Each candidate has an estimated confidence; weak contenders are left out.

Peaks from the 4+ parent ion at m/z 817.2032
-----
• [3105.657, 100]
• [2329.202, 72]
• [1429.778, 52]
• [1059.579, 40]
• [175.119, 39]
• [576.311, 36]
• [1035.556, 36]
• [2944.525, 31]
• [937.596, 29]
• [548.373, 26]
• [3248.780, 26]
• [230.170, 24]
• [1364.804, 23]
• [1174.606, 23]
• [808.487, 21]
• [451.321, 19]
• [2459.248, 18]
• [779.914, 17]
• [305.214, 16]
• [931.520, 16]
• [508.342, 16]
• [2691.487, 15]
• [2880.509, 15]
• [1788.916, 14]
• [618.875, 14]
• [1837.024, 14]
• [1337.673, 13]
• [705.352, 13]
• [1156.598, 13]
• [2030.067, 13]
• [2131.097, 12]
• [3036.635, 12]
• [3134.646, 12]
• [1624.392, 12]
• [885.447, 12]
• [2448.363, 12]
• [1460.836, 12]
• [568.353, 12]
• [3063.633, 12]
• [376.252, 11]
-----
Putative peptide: (tmtpro)-AK(tmtpro)EPTTQITEEVRDQLLEASAATR - firm, 99%
Chemical formula: C127[13C]14H239N35[15N]4O48; Explained intensity: 53%; Bond coverage: 15 of 23; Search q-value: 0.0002; Stretches of unproven order: K2-E3, P4-T5, T9-E10, V12-R13, A19-T23
Peak labels:
| m/z | ion |
|---|---|
| 175.119 | y1 |
| 305.214 | whole tag |
| 376.252 | b1 |
| 568.353 | b5^2 |
| 576.311 | y6 |
| 618.875 | b6^2 |
| 705.352 | y7 |
| 779.914 | y14^2 |
| 931.520 | y9 |
| 937.596 | b3 |
| 1059.579 | y10 |
| 1156.598 | y11-H2O |
| 1174.606 | y11 |
| 1364.804 | b7 |
| 1429.778 | y13 |
| 1788.916 | y16 |
| 1837.024 | b11 |
| 2030.067 | y18 |
| 2131.097 | y19 |
| 2329.202 | y21 |
| 2448.363 | b16 |

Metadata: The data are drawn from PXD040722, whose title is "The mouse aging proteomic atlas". The sample under study is from Mus musculus. The sample: strain: C57BL/6J; genotype: wild type; mixed in run: ages 6, 15, 24 and 30 months. The protease used was trypsin. Instrument used: Orbitrap Fusion Lumos.